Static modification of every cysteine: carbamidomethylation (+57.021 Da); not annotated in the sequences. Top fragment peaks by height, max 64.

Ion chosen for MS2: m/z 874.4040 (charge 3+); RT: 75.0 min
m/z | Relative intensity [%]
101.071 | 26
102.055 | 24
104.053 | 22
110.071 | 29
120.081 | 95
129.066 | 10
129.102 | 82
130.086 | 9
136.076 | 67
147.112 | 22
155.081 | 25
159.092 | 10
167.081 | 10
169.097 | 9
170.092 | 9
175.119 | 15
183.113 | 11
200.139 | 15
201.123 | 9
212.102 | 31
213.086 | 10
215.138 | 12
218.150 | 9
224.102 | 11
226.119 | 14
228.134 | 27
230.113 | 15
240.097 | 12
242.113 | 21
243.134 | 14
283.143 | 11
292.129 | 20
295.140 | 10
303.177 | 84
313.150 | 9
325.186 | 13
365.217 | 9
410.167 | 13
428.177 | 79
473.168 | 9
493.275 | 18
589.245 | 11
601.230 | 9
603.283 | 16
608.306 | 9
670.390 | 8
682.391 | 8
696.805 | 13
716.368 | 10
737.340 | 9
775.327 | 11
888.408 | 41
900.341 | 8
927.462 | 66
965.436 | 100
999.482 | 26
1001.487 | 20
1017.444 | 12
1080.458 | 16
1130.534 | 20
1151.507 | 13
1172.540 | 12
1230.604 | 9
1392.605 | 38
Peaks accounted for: 101.071 = immonium Q, 102.055 = immonium E, 104.053 = immonium M, 120.081 = immonium F, 129.102 = y1-H2O, 130.086 = y1-NH3, 147.112 = y1, 159.092 = immonium W, 183.113 = y3++, 200.139 = y2-H2O, 201.123 = y2-NH3, 218.150 = y2, 224.102 = int(PGS-H2O), 242.113 = int(PGS), 313.150 = int(PGSA), 365.217 = y3, 428.177 = int(PGSAD), 473.168 = int(DPME), 493.275 = y4, 589.245 = b5, 601.230 = int(PMEDQ), 608.306 = y5, 696.805 = y13++, 737.340 = y6, 775.327 = b6, 888.408 = b7, 965.436 = y8, 1001.487 = b8, 1080.458 = y9, 1130.534 = b9, 1151.507 = y10, 1392.605 = y13
Rank 1: DDTKEWLIEVPGSADPMEDQFAK
ID confidence: 99%
PTMs: none; Formula: C115H173N27O41S; Monoisotopic mass: 2620.2003 Da; Error: -3.9 ppm; Cleavages seen: 15 of 22; Species: Mus musculus; Measured neutral mass: 2620.190 Da; Residues the ladder does not order: D1-E5, P11-S13, P16-M17

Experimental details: The specimen is from Mus musculus. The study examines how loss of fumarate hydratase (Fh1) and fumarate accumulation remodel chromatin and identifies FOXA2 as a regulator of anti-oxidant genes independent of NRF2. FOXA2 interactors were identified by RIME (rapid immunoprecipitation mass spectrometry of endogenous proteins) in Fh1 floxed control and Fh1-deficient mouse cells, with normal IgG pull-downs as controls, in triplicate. Experimental condition: strain: Fh1-/- clone 1 cell line; material: cells; genotype: Fh1 knockout; time: 48 hours culture; extract: RIME immunoprecipitation, on-bead tryptic digest. The protease here was trypsin. The spectra come from Q Exactive HF, and fragmentation was by HCD.